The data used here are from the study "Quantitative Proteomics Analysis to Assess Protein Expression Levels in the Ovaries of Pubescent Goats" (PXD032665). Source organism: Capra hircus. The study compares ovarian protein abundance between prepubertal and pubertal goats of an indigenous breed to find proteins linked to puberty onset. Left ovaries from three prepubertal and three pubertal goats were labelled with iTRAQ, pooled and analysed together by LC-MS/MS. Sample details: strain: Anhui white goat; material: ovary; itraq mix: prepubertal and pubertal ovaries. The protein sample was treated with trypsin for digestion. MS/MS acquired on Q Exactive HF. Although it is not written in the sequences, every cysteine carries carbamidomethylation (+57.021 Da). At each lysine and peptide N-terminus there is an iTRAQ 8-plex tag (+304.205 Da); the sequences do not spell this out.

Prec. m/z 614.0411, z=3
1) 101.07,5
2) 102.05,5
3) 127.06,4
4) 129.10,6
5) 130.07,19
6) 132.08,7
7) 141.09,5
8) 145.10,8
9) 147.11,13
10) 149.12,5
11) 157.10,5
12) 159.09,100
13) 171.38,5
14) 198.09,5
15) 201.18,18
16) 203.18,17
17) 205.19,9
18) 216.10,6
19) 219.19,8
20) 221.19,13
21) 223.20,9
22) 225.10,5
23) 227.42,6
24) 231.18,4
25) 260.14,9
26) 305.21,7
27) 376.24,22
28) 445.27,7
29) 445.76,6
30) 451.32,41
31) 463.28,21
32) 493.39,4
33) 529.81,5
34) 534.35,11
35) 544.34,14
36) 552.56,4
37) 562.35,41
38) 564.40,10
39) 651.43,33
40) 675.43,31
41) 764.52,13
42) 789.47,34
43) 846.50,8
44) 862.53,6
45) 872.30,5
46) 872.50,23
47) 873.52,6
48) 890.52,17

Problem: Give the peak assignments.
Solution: y1 (451.32); y2 (564.40); y3 (651.43); y4 (764.52); b1 (376.24); b2 (463.28); b3 (562.35); b4 (675.43); b5 (789.47); b6 (890.52); b2-18 (445.27); b3-18 (544.34); b6-18 (872.50); a3 (534.35); a6 (862.53); imm W (159.09); intact tag (305.21)

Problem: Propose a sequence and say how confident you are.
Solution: ASVLNTWISLK [99%]

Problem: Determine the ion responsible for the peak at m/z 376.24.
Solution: m/z 376.24 is due to b1, that is, the first residue (A), charge 1+.

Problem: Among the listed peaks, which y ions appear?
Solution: y1, y2, y3 and y4.